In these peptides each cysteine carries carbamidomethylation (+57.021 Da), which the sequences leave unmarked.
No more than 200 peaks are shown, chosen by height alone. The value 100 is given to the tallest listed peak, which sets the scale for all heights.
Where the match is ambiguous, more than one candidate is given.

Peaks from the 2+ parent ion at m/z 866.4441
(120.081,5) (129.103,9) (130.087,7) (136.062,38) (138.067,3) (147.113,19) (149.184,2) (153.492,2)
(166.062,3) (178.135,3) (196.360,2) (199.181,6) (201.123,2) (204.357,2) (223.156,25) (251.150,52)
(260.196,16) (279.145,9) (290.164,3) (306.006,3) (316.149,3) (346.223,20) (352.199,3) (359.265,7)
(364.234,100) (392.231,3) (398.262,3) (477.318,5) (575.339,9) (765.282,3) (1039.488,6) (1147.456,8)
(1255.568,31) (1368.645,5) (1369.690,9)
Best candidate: IIHLTDDSFDTDVLK
Match confidence: 99%
Formula: C77H122N18O27 | Precursor error: +0.6 ppm | Intensity explained: 77% | Bonds covered: 7 of 14 | Neutral mass: 1730.874 Da | Residues whose order the peaks leave open: I1-H3, T5-D6, D7-D10, T11-D12
Fragment assignments: 147.11 (y1) | 260.20 (y2) | 359.27 (y3) | 575.34 (y5) | 1039.49 (y9) | 1255.57 (y11) | 1368.65 (y12) | 364.23 (b3) | 477.32 (b4) | 129.10 (y1-H2O) | 130.09 (y1-NH3) | 346.22 (b3-H2O) | 199.18 (a2) | 223.16 (int. IH-CO) | 251.15 (int. IH) | 316.15 (int. TDV) | 352.20 (int. HLT) | 120.08 (immonium F)

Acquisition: Digestion was done with trypsin.